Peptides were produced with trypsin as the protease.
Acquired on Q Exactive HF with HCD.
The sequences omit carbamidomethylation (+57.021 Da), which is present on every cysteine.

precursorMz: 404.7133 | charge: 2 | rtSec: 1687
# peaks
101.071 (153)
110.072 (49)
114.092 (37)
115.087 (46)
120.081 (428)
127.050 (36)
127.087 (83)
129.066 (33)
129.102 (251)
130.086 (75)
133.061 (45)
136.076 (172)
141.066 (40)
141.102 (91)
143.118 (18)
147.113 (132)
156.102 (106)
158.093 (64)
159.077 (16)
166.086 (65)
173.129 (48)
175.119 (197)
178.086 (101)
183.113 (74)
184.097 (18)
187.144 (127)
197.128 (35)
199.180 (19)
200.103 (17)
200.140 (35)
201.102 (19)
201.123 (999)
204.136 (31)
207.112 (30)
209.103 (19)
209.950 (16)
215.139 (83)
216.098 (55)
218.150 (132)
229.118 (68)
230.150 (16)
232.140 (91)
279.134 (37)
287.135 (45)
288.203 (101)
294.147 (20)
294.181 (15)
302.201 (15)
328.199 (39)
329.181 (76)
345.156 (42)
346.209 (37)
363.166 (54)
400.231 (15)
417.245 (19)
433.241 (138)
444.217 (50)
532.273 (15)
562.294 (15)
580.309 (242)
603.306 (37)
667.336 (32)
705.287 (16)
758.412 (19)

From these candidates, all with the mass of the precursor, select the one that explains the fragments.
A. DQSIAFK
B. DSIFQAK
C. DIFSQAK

Candidate C. Matches (b and y ions) = 3 for A, 3 for B and 6 for C.

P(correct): 0.98
Peak annotations: a2+ (201.123), imm F (120.081), y1-H2O+ (129.102), y5+ (580.309), imm Q (101.071), y4+ (433.241), y1+ (147.113), y2+ (218.150), y3-NH3+ (329.181), y1-NH3+ (130.086), b2+ (229.118), internal SQ (216.098), internal FSQ (363.166), internal SQA (287.135), internal FSQ-H2O (345.156), y3-H2O+ (328.199), y3+ (346.209), y2-H2O+ (200.140), internal QA (200.103), y5-H2O+ (562.294)